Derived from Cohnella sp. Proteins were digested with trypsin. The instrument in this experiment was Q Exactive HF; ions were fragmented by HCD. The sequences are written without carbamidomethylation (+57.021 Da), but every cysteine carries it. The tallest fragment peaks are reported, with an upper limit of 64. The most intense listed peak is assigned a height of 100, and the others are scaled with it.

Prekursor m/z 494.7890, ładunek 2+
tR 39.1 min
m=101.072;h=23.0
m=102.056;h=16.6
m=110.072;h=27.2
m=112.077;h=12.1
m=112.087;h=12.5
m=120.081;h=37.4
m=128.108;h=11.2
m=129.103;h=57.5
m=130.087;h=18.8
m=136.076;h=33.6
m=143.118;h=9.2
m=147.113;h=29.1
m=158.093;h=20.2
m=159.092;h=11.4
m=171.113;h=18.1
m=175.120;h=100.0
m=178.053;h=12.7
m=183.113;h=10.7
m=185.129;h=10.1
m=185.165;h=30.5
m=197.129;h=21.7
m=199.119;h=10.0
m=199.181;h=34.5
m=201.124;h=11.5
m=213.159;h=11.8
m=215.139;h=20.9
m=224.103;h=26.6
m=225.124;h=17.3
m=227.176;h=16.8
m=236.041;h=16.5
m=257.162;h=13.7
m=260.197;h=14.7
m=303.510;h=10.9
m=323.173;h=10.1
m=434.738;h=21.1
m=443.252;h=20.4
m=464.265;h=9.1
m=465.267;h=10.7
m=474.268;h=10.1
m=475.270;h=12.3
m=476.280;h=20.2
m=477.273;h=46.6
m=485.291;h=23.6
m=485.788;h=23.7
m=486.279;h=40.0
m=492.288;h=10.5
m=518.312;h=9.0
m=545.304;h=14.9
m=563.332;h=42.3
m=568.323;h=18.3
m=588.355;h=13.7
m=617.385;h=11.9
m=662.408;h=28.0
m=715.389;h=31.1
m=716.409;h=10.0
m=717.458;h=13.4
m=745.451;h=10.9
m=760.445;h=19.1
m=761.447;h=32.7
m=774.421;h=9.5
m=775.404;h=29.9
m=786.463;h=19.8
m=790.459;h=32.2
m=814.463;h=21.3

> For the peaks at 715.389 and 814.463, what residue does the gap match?
Observed difference: 99.074. Matching residue: valine (V). Residue mass: 99.068.

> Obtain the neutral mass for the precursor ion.
M = (m/z − 1.00728) × 2 = 987.563 Da.

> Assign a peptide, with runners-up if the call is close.
* [Acetyl]-RQVAAFVR: fairly high

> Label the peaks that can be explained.
101.072 is imm Q; 112.087 is imm R-NH3; 120.081 is imm F; 158.093 is y1-NH3+; 175.120 is y1+; 199.119 is b1+; 257.162 is y2-NH3+; 475.270 is y4-NH3+; 485.788 is prec-H2O++; 486.279 is prec-NH3++; 492.288 is y4+; 563.332 is y5+; 568.323 is b5+; 662.408 is y6+; 715.389 is b6+; 786.463 is a7+; 790.459 is y7+; 814.463 is b7+

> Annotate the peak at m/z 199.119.
Ion: b1+. m/z: 199.119. Corresponds to the first residue (R), charge 1+.

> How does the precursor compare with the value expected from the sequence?
By calculation the m/z is 494.7880, which means an error of +2.1 ppm.

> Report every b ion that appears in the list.
b1, b5, b6 and b7.

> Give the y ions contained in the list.
y1, y4, y5, y6 and y7.